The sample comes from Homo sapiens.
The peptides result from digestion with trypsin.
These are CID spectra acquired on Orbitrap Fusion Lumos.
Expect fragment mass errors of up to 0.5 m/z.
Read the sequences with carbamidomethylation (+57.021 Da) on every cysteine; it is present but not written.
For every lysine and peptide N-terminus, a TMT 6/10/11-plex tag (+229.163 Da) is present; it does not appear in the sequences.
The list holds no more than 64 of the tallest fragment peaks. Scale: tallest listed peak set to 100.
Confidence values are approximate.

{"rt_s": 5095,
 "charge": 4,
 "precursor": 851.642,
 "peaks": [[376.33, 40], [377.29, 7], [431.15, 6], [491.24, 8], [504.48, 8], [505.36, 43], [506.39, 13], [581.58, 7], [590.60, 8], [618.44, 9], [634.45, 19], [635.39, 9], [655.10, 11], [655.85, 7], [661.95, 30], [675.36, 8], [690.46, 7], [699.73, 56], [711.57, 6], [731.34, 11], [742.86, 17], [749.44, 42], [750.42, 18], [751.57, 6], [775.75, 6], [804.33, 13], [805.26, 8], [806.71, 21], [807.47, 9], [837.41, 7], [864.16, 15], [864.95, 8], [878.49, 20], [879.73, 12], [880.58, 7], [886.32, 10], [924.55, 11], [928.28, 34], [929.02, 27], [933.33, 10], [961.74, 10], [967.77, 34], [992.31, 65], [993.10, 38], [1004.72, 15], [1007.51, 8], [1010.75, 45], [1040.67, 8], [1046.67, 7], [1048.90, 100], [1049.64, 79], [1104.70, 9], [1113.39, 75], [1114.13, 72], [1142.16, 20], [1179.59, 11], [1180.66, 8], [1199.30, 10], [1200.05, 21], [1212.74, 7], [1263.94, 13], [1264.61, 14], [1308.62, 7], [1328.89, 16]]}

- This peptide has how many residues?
  Length: 25 residues.

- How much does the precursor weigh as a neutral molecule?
  M = (m/z − 1.00728) × 4 = 3402.539 Da.

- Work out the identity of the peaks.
  376.33	y1
505.36	y2
634.45	y3
749.44	y4
878.49	y5
1007.51	y6
504.48	y6++
1179.59	y8
590.60	y8++
1308.62	y9
655.10	y9++
711.57	y10++
1004.72	y15++
806.71	b12++
864.16	b13++
928.28	b14++
992.31	b15++
1048.90	b16++
1113.39	b17++
1199.30	b19++
1263.94	b20++
731.34	y4-H2O
377.29	y1 M+1
506.39	y2 M+1
635.39	y3 M+1
750.42	y4 M+1
1180.66	y8 M+1

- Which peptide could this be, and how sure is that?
  - GENPFEIQDHSQDQQIEGDEEDEEK [0.99]